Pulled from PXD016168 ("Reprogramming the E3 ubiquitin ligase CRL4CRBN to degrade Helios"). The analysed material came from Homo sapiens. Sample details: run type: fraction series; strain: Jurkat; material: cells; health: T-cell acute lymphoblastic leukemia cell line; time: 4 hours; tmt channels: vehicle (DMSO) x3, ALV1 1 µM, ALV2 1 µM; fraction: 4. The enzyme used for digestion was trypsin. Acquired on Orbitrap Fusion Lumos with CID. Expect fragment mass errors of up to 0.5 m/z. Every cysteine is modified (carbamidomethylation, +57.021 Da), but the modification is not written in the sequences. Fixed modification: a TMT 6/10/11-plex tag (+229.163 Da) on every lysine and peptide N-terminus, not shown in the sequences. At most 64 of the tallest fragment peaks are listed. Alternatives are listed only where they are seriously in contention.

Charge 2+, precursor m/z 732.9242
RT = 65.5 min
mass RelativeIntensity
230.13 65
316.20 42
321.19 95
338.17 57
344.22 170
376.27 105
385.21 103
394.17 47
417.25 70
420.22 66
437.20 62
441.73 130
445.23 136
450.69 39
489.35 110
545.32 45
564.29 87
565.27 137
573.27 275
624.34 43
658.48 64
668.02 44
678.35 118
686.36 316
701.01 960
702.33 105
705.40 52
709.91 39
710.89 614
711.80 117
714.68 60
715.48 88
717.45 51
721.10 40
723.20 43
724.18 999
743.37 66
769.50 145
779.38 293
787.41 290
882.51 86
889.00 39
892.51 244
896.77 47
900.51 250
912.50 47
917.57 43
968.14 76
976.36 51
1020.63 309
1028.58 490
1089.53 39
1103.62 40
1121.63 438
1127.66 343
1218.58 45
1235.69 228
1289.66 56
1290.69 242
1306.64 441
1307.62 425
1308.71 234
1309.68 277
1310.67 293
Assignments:
- 338.17: y2
- 437.20: y3
- 565.27: y4
- 678.35: y5
- 779.38: y6
- 892.51: y7
- 1020.63: y8
- 1121.63: y9
- 344.22: b1
- 445.23: b2
- 573.27: b3
- 686.36: b4
- 787.41: b5
- 900.51: b6
- 1028.58: b7
- 1127.66: b8
- 1290.69: b9
- 321.19: y2-NH3
- 420.22: y3-NH3
- 1103.62: y9-H2O
- 769.50: b5-H2O
- 882.51: b6-H2O
- 316.20: a1
- 417.25: a2
- 545.32: a3
- 658.48: a4
- 724.18: precursor-H2O++
ID: NTQLTLQVYR (very high)
Modified residues: only the fixed ones; Calculated monoisotopic mass: 1463.8299 Da; Precursor error: +2.7 ppm; Explained intensity: 52%; Cleavages seen: 9 of 9; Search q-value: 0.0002; From protein: Tripartite motif-containing protein 14 (TRIM14, Q14142)